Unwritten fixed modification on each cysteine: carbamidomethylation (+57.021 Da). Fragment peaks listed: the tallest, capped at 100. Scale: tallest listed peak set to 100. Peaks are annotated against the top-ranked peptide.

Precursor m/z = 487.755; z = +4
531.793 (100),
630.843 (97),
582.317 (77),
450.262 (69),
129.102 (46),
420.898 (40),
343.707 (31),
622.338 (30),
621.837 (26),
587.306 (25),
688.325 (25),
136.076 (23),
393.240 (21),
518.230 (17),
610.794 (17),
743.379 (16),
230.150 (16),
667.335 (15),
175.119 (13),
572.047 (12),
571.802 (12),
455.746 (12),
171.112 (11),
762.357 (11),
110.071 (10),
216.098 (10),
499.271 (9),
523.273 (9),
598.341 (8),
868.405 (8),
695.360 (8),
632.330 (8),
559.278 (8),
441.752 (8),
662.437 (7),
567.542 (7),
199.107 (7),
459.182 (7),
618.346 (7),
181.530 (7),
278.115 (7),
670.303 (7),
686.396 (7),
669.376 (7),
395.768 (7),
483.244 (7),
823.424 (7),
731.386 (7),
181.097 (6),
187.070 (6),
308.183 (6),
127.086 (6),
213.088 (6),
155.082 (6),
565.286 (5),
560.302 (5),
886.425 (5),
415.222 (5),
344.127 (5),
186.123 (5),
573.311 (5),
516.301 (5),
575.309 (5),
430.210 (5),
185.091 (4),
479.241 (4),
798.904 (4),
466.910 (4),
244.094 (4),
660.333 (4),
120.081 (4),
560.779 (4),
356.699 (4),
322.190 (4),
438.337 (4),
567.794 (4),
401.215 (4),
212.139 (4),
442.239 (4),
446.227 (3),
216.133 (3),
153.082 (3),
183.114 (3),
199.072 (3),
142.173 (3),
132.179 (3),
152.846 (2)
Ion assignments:
175.119  y(1)
516.301  y(5)
343.707  y(7)++
393.240  y(8)++
450.262  y(9)++
531.793  y(10)++
582.317  y(11)++
630.843  y(12)++
420.898  y(12)+++
695.360  y(13)++
230.150  b(2)
559.278  b(6)
688.325  b(7)
886.425  b(9)
823.424  b(16)++
499.271  y(5)-NH3
598.341  y(6)-NH3
669.376  y(7)-NH3
441.752  y(9)-NH3++
573.311  y(11)-H2O++
621.837  y(12)-H2O++
743.379  y(15)-H2O++
212.139  b(2)-H2O
660.333  a(7)
171.112  int(VA)
181.097  int(PT-H2O)
187.070  int(GE)
199.107  int(PT)
216.098  int(SQ)
216.133  int(KS)
244.094  int(GGE)
278.115  int(YN)
401.215  int(KSQG)
136.076  imm. Y
622.338  y(12)-H2O++ 13C
Putative IDs:
1. TKSQGGEPTYNVAVGRAGR (0.98)
Modifications: none
Chemical formula: C81H134N28O28
Monoisotopic mass: 1946.9922 Da
Intensity explained: 65%
Neutral mass: 1946.991 Da

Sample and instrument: Source organism: Homo sapiens. Sample details: strain: HAP1; material: cells; genotype: ADO knockout, transfected with JUNB-FLAG plasmid; health: chronic myelogenous leukemia derived cell line; treatment: non-targeting control siRNA; dose: 25 nM siRNA; medium: IMDM; extract: JUNB-FLAG immunoprecipitation (Flag-Trap), Arg-C digest. Fragmentation by HCD; spectra measured on Orbitrap Eclipse.